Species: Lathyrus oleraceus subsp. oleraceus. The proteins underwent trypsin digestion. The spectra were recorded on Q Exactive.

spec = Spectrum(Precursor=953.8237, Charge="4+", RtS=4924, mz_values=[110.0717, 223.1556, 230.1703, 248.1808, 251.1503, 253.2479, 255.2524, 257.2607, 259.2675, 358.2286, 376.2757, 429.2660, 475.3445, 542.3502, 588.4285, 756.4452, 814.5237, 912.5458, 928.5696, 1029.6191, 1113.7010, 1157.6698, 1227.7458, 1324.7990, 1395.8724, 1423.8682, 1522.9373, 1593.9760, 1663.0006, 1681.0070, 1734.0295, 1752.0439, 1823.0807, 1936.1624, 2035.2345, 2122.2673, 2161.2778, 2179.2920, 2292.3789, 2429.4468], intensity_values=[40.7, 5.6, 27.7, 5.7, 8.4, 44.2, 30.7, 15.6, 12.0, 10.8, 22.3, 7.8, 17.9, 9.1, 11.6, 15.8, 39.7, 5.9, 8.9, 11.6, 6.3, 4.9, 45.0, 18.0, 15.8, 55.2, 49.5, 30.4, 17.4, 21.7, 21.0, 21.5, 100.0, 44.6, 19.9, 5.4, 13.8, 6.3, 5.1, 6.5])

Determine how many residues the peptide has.
30 residues in total.

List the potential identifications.
(tmt)-QAIVDK(tmt)NPVVASAALVSGIHLLQTNPEIVK(tmt) - 99%

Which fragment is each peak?
- 110.0717: H immonium
- 223.1556: int IH-CO
- 230.1703: cleaved tag
- 251.1503: int IH
- 358.2286: b1+
- 376.2757: y1+
- 429.2660: b2+
- 475.3445: y2+
- 542.3502: b3+
- 588.4285: y3+
- 756.4452: b5+
- 814.5237: y5+
- 928.5696: y6+
- 1029.6191: y7+
- 1113.7010: b6+
- 1157.6698: y8+
- 1227.7458: b7+
- 1324.7990: b8+
- 1395.8724: a9+
- 1423.8682: b9+
- 1522.9373: b10+
- 1593.9760: b11+
- 1663.0006: b12-H2O+
- 1681.0070: b12+
- 1734.0295: b13-H2O+
- 1752.0439: b13+
- 1823.0807: b14+
- 1936.1624: b15+
- 2035.2345: b16+
- 2122.2673: b17+
- 2161.2778: b18-H2O+
- 2179.2920: b18+
- 2292.3789: b19+
- 2429.4468: b20+

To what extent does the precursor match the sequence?
Against the calculated m/z of 953.8209, the error is +3.0 ppm.